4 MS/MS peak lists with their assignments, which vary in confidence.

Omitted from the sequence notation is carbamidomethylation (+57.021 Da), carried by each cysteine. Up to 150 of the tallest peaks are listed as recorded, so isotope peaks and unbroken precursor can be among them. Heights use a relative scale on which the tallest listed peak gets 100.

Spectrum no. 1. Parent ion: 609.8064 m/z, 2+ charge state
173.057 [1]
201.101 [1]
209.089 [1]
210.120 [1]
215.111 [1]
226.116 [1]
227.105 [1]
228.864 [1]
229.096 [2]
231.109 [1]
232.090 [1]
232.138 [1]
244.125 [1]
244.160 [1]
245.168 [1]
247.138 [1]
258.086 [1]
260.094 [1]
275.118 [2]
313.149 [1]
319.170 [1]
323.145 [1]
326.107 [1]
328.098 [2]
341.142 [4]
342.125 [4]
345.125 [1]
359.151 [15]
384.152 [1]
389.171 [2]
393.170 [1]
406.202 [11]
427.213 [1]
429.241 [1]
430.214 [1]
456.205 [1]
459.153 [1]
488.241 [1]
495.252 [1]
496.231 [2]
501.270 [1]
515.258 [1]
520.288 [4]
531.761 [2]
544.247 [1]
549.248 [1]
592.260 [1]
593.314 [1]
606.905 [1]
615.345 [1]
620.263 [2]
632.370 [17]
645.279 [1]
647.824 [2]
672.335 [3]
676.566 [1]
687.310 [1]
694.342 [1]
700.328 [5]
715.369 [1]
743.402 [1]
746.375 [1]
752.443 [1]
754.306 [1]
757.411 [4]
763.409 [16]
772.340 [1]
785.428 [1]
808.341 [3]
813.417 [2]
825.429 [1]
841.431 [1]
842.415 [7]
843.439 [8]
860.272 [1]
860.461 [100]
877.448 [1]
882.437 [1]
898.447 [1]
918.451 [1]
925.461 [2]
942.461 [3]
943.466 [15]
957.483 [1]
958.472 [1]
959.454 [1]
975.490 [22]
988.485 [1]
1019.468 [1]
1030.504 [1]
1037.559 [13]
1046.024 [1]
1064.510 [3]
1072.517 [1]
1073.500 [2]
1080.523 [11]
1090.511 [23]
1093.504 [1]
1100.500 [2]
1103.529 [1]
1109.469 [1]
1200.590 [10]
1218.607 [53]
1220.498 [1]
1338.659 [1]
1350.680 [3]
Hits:
- KDDPMLLSSGR | very high, 99%
Mods: none | Molecular formula: C50H87N15O18S | Bond coverage: 9 of 10 | Source protein: Protein-L-isoaspartate(D-aspartate) O-methyltransferase (Pcmt1, P23506)
Identified fragments: 232.138 -> y2 | 319.170 -> y3 | 406.202 -> y4 | 632.370 -> y6 | 763.409 -> y7 | 860.461 -> y8 | 975.490 -> y9 | 488.241 -> y9²⁺ | 1090.511 -> y10 | 244.125 -> b2 | 359.151 -> b3 | 456.205 -> b4 | 700.328 -> b6 | 813.417 -> b7 | 215.111 -> y2-NH3 | 389.171 -> y4-NH3 | 501.270 -> y5-H2O | 615.345 -> y6-NH3 | 746.375 -> y7-NH3 | 843.439 -> y8-NH3 | 957.483 -> y9-H2O | 226.116 -> b2-H2O | 227.105 -> b2-NH3 | 341.142 -> b3-H2O | 342.125 -> b3-NH3 | 882.437 -> b8-H2O | 672.335 -> a6 | 1218.607 -> precursor | 232.090 -> SSG internal | 459.153 -> DDPM internal

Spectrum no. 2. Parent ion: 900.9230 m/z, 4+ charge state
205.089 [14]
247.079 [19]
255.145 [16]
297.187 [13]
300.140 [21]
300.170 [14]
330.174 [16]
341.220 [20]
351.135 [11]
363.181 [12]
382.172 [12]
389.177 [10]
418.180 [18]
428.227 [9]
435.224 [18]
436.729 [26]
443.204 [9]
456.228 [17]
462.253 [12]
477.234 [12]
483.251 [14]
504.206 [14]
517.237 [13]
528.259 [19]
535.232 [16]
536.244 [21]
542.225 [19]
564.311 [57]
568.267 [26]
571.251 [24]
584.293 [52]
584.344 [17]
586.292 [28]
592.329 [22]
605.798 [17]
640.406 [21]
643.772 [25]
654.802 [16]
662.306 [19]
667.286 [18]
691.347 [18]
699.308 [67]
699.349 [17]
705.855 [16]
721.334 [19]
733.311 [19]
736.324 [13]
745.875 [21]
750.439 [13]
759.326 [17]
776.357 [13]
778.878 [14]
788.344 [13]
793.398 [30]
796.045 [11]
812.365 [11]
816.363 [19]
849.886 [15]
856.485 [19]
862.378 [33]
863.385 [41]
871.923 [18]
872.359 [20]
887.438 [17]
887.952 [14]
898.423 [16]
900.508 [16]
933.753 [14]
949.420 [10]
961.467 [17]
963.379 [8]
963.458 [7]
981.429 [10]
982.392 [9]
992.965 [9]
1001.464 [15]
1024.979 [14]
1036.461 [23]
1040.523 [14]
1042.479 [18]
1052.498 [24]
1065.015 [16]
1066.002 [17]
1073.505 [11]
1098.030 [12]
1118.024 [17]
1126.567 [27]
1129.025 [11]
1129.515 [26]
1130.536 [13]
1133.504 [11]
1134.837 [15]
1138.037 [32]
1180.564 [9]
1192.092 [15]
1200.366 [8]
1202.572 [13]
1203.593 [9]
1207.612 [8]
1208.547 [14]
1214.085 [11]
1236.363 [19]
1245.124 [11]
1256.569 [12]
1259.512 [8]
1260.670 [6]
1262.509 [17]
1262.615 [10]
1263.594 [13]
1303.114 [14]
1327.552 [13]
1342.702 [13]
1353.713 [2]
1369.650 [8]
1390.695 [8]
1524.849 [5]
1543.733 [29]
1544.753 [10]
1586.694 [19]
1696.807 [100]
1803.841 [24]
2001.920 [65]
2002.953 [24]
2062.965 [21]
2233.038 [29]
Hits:
- VEM(ox)EDAHTAVVGIPHGLDNWSFFAVYDGHAGSR | low, 60%
Identified fragments: 584.293 -> y6 | 699.308 -> y7 | 862.378 -> y8 | 961.467 -> y9 | 2233.038 -> y20 | 2001.920 -> b19 | 1001.464 -> b19²⁺ | 1138.037 -> b21²⁺ | 654.802 -> y12-H2O²⁺ | 982.392 -> b9-H2O | 992.965 -> b19-NH3²⁺ | 1129.025 -> b21-H2O²⁺ | 1129.515 -> b21-NH3²⁺ | 1202.572 -> b22-H2O²⁺

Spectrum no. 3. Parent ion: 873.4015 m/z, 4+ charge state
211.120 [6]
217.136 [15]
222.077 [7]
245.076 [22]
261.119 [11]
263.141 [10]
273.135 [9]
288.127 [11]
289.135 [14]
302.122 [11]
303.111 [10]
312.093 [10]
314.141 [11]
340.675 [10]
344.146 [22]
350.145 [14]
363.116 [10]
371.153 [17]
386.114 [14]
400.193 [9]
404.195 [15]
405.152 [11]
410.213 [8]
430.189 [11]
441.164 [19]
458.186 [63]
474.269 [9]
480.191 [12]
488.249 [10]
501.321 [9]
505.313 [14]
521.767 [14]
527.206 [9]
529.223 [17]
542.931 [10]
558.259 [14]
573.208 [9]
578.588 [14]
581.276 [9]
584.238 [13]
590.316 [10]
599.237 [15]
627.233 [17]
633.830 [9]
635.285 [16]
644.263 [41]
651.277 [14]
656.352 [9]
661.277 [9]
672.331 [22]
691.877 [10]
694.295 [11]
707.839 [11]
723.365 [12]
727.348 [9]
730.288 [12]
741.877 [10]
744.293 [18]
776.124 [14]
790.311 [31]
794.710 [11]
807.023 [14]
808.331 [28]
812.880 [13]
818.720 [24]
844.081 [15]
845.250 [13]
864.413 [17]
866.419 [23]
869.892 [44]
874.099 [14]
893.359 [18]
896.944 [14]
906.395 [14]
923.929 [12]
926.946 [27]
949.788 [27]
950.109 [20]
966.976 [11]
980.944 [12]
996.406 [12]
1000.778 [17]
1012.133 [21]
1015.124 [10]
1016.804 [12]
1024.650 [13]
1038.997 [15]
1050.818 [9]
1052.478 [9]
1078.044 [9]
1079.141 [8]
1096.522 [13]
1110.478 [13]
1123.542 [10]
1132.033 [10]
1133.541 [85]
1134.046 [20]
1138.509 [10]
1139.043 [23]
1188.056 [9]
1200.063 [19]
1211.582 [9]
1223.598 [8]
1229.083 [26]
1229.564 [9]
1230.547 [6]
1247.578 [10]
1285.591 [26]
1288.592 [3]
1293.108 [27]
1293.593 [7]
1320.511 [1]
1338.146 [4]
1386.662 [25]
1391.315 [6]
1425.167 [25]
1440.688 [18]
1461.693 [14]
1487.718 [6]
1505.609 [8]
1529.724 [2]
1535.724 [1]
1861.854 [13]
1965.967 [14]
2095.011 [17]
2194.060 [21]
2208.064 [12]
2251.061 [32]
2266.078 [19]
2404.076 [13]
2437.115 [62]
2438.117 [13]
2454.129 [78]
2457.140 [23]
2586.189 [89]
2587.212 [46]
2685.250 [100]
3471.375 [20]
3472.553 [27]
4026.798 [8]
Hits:
- DEVNWYVMGMGNEIDLHTVHFHGHSFQYK | very high, 99%
Mods: none | Molecular formula: C158H220N42O45S2 | Bond coverage: 15 of 28 | Source protein: Ceruloplasmin (Cp, Q61147)
Identified fragments: 672.331 -> y5 | 866.419 -> y7 | 1386.662 -> y11 | 1487.718 -> y12 | 812.880 -> y13²⁺ | 926.946 -> y15²⁺ | 1965.967 -> y16 | 2095.011 -> y17 | 2266.078 -> y19 | 1133.541 -> y19²⁺ | 2454.129 -> y21 | 818.720 -> y21³⁺ | 1293.108 -> y22²⁺ | 949.788 -> y24³⁺ | 245.076 -> b2 | 344.146 -> b3 | 458.186 -> b4 | 644.263 -> b5 | 906.395 -> b7 | 1038.997 -> y17-H2O²⁺ | 1096.522 -> y18-NH3²⁺ | 2437.115 -> y21-NH3 | 441.164 -> b4-NH3 | 627.233 -> b5-NH3 | 790.311 -> b6-NH3 | 430.189 -> a4 | 303.111 -> MGN internal | 1134.046 -> y19²⁺ isotope | 2438.117 -> y21-NH3 isotope

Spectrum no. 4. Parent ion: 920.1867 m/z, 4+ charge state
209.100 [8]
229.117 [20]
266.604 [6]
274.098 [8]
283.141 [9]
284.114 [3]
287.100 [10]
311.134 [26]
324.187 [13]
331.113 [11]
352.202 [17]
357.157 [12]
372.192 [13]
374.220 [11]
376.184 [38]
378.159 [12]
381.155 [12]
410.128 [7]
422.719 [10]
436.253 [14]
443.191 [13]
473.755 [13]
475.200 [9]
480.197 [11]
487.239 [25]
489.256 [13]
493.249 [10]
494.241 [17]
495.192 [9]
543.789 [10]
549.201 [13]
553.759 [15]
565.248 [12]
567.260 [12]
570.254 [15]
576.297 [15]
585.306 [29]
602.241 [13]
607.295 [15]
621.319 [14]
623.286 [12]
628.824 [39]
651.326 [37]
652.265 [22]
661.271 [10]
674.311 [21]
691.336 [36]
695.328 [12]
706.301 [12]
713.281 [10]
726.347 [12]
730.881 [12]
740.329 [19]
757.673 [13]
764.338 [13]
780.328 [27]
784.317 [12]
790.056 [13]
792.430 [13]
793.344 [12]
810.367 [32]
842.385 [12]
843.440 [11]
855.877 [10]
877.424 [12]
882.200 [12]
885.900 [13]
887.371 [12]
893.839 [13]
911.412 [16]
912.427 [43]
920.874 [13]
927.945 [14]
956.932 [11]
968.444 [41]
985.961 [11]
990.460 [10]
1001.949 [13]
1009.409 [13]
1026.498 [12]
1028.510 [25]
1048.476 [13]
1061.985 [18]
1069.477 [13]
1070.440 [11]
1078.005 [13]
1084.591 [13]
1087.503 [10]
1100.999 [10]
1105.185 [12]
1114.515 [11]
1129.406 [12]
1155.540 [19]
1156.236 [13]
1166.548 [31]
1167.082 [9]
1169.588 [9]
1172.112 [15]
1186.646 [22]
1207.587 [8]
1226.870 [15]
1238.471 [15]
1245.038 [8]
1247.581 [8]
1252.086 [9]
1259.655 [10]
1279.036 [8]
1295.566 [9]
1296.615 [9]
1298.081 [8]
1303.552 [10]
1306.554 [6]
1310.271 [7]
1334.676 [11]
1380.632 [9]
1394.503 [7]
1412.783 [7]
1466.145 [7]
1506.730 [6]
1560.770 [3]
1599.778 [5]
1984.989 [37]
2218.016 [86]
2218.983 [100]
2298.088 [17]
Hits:
- TLHLQHNELTCIPEGFEHLSCLEDLDLSSNR | low, 60%
Identified fragments: 691.336 -> y6 | 1048.476 -> y9 | 2218.016 -> y19 | 1296.615 -> y22²⁺ | 352.202 -> b3 | 422.719 -> b7²⁺ | 487.239 -> b8²⁺ | 543.789 -> b9²⁺ | 730.881 -> b12²⁺ | 877.424 -> b22³⁺ | 674.311 -> y6-NH3 | 885.900 -> y15-NH3²⁺ | 1100.999 -> y19-NH3²⁺ | 1466.145 -> y25-NH3²⁺ | 1169.588 -> b10-H2O | 585.306 -> b10-H2O²⁺ | 1599.778 -> b27-NH3²⁺

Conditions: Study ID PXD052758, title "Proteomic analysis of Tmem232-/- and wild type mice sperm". The material is from Mus musculus. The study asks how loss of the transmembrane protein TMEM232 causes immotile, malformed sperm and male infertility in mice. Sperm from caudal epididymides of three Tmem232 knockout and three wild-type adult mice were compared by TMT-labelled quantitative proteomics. Proteins were proteolysed with trypsin. The mass spectrometer was timsTOF Pro. Peaks come from MaxQuant's processed lists, in which most multiply charged fragments are given as 1+.